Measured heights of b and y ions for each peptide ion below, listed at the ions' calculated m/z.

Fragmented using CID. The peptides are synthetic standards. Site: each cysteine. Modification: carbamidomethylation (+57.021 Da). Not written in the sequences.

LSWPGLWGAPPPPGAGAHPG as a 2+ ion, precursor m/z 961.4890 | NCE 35
310.1510 1 y3+
381.1881 1 y4+
438.2096 3 y5+
477.7432 3 y11++
509.2467 2 y6+
541.2769 2 b5+
566.2681 7 y7+
634.8122 2 y14++
654.3610 7 b6+
663.3209 8 y8+
691.3542 1 y15++
719.8649 1 y16++
760.3737 100 y9+
768.3913 92 y17++
840.4403 11 b7+
857.4265 23 y10+
861.4310 36 y18++
875.4467 3 b18++
897.4617 6 b8+
923.9730 4 b19++
954.4792 11 y11+
968.4988 3 b9+
1025.5164 9 y12+
1065.5516 3 b10+
1082.5377 41 y13+
1162.6044 2 b11+
1268.6171 19 y14+
1381.7012 2 y15+
1484.7686 1 b15+
1535.7754 2 y17+

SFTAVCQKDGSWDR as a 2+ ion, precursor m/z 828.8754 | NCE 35
290.1459 3 y2+
336.1554 7 b3+
407.1925 10 b4+
432.2039 2 y7++
476.2252 5 y3+
506.2609 6 b5+
563.2573 8 y4+
576.2485 18 y9++
620.2787 96 y5+
625.7828 19 y10++
661.3013 30 y11++
666.2916 4 b6+
684.3061 1 b12++
711.8251 72 y12++
735.3057 53 y6+
785.3594 11 y13++
794.3502 6 b7+
863.4006 32 y7+
922.4451 3 b8+
991.4592 31 y8+
1037.4720 58 b9+
1094.4935 5 b10+
1151.4899 100 y9+
1181.5255 4 b11+
1250.5582 28 y10+
1321.5953 14 y11+
1422.6431 4 y12+
1482.6318 24 b13+

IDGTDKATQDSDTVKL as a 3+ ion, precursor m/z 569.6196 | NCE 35
229.1183 8 b2+
260.1969 4 y2+
351.1768 1 b7++
359.2653 2 y3+
453.2324 4 y8++
460.3130 5 y4+
465.7300 2 b9++
503.7562 7 y9++
523.2435 5 b10++
539.2748 2 y10++
575.3399 2 y5+
603.3223 2 y11++
624.2729 2 b12++
630.3093 2 b6+
660.8357 5 y12++
662.3719 5 y6+
674.7968 3 b13++
701.3464 3 b7+
711.3596 3 y13++
724.3310 8 b14++
739.8703 100 y14++
777.3989 10 y7+
788.3785 14 b15++
797.3837 56 y15++
802.3941 3 b8+
905.4575 2 y8+

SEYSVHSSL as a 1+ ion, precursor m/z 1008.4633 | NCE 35
306.1660 1 y3+
443.2249 74 y4+
467.1772 4 b4+
542.2933 8 y5+
566.2457 5 b5+
629.3253 13 y6+
703.3046 93 b6+
790.3366 100 b7+
792.3887 35 y7+
877.3687 42 b8+

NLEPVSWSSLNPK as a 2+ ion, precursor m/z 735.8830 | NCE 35
228.1343 9 b2+
244.1656 3 y2+
357.1768 22 b3+
358.2085 9 y3+
553.2980 3 b5+
558.3246 17 y5+
622.3195 16 y11++
640.3301 2 b6+
645.3566 9 y6+
678.8615 2 y12++
826.4094 5 b7+
831.4359 6 y7+
913.4414 2 b8+
918.4680 9 y8+
1017.5364 1 y9+
1113.5575 5 b10+
1114.5891 100 y10+
1227.6005 7 b11+
1243.6317 12 y11+

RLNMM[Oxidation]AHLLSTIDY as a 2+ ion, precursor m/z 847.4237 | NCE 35
297.1081 2 y2+
384.2354 2 b3+
410.1922 1 y3+
435.7073 9 b7++
481.2531 2 y8++
492.2493 13 b8++
511.2399 1 y4+
516.7717 5 y9++
548.7913 21 b9++
590.2894 9 y10++
592.3074 9 b10++
598.2719 4 y5+
642.8312 7 b11++
662.3113 21 b5+
699.3732 9 b12++
711.3560 4 y6+
712.8311 25 y12++
733.3484 10 b6+
756.8867 100 b13++
824.4400 11 y7+
870.4073 6 b7+
961.4989 2 y8+
983.4913 10 b8+
1032.5360 3 y9+
1096.5754 15 b9+
1179.5714 2 y10+
1183.6074 4 b10+
1284.6552 2 b11+
1397.7391 3 b12+